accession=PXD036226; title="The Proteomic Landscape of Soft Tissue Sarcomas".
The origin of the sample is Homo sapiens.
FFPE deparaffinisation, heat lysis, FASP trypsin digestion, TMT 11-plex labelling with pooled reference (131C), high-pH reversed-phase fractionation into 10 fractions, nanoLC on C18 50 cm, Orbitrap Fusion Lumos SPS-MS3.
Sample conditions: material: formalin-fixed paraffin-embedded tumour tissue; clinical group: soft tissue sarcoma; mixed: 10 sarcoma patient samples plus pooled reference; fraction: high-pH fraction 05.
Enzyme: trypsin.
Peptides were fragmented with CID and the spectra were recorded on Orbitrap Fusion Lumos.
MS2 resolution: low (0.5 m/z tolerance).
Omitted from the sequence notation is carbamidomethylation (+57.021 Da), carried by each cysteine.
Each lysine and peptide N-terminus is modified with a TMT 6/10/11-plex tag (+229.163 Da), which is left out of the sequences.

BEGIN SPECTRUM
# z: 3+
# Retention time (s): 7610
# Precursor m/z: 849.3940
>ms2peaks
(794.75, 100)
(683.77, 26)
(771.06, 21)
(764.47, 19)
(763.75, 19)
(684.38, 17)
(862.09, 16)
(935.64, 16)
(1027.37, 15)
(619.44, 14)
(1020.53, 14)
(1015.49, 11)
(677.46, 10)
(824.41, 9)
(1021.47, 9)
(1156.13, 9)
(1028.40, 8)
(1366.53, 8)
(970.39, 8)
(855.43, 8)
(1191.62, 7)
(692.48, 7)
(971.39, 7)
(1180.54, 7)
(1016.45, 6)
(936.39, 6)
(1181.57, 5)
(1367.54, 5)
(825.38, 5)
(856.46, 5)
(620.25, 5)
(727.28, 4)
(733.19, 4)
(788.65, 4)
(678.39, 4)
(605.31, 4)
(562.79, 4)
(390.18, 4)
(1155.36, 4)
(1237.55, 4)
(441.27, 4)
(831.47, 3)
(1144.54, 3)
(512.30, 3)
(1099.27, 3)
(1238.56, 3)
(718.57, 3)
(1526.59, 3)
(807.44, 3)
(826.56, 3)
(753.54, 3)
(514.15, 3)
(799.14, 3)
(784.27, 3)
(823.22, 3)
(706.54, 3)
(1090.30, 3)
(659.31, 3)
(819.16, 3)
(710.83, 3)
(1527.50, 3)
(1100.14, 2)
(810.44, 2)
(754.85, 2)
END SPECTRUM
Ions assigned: y6 at 677.46; y7 +F at 824.41; y9 +PV at 1020.53; y10 +C at 1180.54; b1 +C at 390.18; b4 +PCC at 807.44; b5 +Y at 970.39; b6 +G at 1027.37; b8 +PL at 1237.55; b8++ at 619.44; b9 +E at 1366.53; b9++ at 683.77; b10 +C at 1526.59; b10++ at 763.75; b12++ +PV at 862.09; b13++ +F at 935.64; y6-H2O at 659.31; b10-H2O++ at 754.85; y6 iso1 at 678.39; y7 iso1 at 825.38; y9 iso1 at 1021.47; b6 iso1 at 1028.40; y10 iso1 at 1181.57; b8 iso1 at 1238.56; b9 iso1 at 1367.54; b10 iso1 at 1527.50
Best match: CPCCYGPLECPVFPTELAF (highly likely, 90%)
Mods: only the fixed ones; Elemental formula: C111[13C]4H169N24[15N]O32S4; Cleavages seen: 9 of 18; Source protein: Collagen alpha-3(VI) chain (COL6A3, P12111); Organism: Homo sapiens; Neutral mass: 2545.160 Da; Cleavage: one end was not made by the enzyme